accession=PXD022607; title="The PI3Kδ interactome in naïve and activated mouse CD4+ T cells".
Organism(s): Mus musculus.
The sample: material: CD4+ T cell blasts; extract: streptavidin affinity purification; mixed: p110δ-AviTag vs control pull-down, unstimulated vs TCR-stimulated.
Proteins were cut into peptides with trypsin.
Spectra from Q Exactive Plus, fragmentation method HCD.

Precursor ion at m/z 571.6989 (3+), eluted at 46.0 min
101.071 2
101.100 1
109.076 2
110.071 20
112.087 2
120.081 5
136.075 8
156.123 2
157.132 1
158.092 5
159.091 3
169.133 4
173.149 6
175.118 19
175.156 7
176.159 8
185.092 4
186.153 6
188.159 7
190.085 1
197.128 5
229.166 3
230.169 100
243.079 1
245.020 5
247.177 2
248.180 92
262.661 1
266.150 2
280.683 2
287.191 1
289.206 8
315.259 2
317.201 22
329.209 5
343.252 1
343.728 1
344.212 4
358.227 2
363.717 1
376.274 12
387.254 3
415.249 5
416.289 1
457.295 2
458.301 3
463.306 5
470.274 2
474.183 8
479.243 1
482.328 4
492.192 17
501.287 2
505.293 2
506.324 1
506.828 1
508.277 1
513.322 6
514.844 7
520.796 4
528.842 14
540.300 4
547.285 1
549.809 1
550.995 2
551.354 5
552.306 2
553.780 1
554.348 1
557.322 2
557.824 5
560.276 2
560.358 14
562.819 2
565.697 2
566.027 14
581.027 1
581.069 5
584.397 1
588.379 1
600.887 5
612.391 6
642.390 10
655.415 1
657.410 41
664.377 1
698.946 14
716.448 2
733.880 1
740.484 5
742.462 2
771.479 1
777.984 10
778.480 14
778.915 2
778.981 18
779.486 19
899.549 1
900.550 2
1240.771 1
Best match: (tmt)-SPVVSK(tmt)PPSK(tmt)
ID confidence: 0.99
Alternatives: none
Mods: a TMT 6/10/11-plex tag on the N-terminus, a TMT 6/10/11-plex tag on K6 and a TMT 6/10/11-plex tag on K10 | Chemical formula: C70[13C]12H140N15[15N]3O20 | Calculated mass: 1712.0805 Da | Mass error: -3.3 ppm | Intensity explained: 40% | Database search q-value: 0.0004 | Species: Mus musculus | Residues whose order the peaks leave open: P2-V3, S5-K6
Ion assignments:
230.169,intact tag
280.683,y3 2+
289.206,a1
317.201,b1
329.209,y4 2+
376.274,y1
463.306,y2
513.322,b3
528.842,b6 2+
551.354,y6 2+
560.358,y3
565.697,precursor-H2O 3+
566.027,precursor-NH3 3+
584.397,a4
600.887,y7 2+
612.391,b4
657.410,y4
698.946,y9 2+
740.484,PVVSK(tmt) internal